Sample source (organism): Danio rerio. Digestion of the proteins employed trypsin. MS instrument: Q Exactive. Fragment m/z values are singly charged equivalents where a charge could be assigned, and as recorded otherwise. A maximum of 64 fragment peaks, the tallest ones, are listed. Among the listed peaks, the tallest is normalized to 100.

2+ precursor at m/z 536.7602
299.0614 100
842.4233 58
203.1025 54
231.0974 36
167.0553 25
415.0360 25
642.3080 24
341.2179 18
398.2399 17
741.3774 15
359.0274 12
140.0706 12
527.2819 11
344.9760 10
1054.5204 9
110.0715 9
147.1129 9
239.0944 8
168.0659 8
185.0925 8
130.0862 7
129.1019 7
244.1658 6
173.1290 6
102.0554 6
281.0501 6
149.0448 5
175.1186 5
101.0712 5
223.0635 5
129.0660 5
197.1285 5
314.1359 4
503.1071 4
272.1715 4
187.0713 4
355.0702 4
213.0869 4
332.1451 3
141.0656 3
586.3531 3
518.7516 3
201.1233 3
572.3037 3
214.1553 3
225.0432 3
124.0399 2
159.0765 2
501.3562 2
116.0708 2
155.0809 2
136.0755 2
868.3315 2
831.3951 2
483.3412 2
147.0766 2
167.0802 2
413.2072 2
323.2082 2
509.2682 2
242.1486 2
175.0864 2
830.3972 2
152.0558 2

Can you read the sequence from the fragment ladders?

For precursor m/z 536.7602 and charge 2+: neutral mass 1071.506 Da.

y series | from C-terminus | start H2O + H+ (19.018):
y1 147.1129: +128.0951 = K
y2 244.1658: +97.0529 = P
y3 341.2179: +97.0521 = P
y4 398.2399: +57.0220 = G
y5 527.2819: +129.0420 = E
y6 642.3080: +115.0261 = D
y7 741.3774: +99.0694 = V
y8 842.4233: +101.0459 = T
From the last y ion up to MH+: 230.09 = a gap (could be E + T, or M + V, in either order)

Beginning at a proton (1.007), read the b ions from the N-terminus:
b2 231.0974: +230.0901 = a gap (could be E + T, or M + V, in either order)
b3 332.1451: +101.0477 = T

Sequence with mass gaps: [230.0901]TVDEGPPK.

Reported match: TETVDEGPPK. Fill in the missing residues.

230.0901 Da is TE, whose residues add up to 230.090.
Its calculated mass is 1071.508 Da, and the precursor gives 1071.506.

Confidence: 0.99
Explained peaks: y1 at 147.1129; y2 at 244.1658; y3 at 341.2179; y4 at 398.2399; y5 at 527.2819; y6 at 642.3080; y7 at 741.3774; y8 at 842.4233; b2 at 231.0974; b3 at 332.1451; y1-H2O at 129.1019; y1-NH3 at 130.0862; y3-H2O at 323.2082; y5-H2O at 509.2682; b2-H2O at 213.0869; b3-H2O at 314.1359; b4-H2O at 413.2072; a2 at 203.1025; internal-GP at 155.0809; internal-EG-CO at 159.0765; internal-TV-CO at 173.1290; internal-EG at 187.0713; internal-TV at 201.1233; immonium E at 102.0554